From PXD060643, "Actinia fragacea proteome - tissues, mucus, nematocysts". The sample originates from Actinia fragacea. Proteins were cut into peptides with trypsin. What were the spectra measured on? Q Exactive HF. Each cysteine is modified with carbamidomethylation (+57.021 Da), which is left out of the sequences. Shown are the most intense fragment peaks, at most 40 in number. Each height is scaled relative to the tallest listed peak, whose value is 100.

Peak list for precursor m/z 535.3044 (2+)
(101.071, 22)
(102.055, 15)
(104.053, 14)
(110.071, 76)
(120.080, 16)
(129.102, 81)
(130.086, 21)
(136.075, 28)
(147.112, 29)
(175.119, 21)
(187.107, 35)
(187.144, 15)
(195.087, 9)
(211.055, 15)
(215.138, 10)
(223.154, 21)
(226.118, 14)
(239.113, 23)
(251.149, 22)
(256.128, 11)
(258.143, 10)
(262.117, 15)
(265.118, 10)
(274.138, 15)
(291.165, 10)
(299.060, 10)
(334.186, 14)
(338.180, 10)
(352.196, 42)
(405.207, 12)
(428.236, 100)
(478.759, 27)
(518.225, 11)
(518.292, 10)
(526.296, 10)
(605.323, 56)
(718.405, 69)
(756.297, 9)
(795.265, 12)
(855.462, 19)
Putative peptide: LTHLSLSGNK - 99%
PTMs: none | Mass error: +1.4 ppm | Explained intensity: 70% | Backbone bonds with an ion: 7 of 9 | Protein: Acidic leucine-rich nuclear phosphoprotein 32 family member B-like (LOC116288169, A0A6P8HDY6) | Stretches of unproven order: S7-N9
Peak identities: Imm-H (110.071) | y1-18 (129.102) | y1-17 (130.086) | y1 (147.112) | a2 (187.144) | b2 (215.138) | int. HL-28 (223.154) | int. TH (239.113) | int. HL (251.149) | int. LSG (258.143) | b3-18 (334.186) | int. HLS (338.180) | b3 (352.196) | y4 (405.207) | y8^2 (428.236) | y9^2 (478.759) | y5 (518.292) | precursor-18^2 (526.296) | y6 (605.323) | y7 (718.405) | y8 (855.462)